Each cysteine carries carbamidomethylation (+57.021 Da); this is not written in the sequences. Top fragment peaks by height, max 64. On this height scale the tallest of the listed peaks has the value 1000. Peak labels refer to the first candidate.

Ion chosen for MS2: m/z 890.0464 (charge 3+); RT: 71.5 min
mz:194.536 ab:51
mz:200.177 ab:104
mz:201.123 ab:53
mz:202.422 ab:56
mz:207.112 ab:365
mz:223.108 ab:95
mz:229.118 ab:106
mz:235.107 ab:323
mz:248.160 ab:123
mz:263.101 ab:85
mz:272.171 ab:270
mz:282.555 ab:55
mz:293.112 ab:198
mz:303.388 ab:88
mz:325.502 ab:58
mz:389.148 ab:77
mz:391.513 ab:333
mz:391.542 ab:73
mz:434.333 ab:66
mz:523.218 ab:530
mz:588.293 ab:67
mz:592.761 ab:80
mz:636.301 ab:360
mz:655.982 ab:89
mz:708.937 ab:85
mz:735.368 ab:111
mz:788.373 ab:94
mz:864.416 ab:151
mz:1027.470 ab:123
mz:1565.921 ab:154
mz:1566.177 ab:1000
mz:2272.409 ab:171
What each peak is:
248.160	y2
523.218	y4
636.301	y5
735.368	y6
864.416	y7
1027.470	y8
235.107	b2
207.112	a2
389.148	int LCD
Possible sequences:
- AYISYDGTEYEFDSYEVLCDTK | 90%
Modifications: only the fixed ones
Formula: C119H166N24O44S
Calculated mass: 2667.1210 Da
Intensity explained: 39%
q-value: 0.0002
Protein match: DUF3421 domain-containing protein (G4V7P2)
Location: 56-77
Precursor neutral mass: 2667.117 Da
Order not fixed by the main ion series: A1-Y2, I3-S14, C19-D20, T21-K22

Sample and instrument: The sample was prepared from Schistosoma mansoni. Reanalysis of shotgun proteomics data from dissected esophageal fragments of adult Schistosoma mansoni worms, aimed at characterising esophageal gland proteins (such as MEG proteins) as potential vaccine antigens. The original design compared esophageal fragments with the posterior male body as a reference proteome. For digestion, trypsin was used. The instrument used was Q Exactive HF.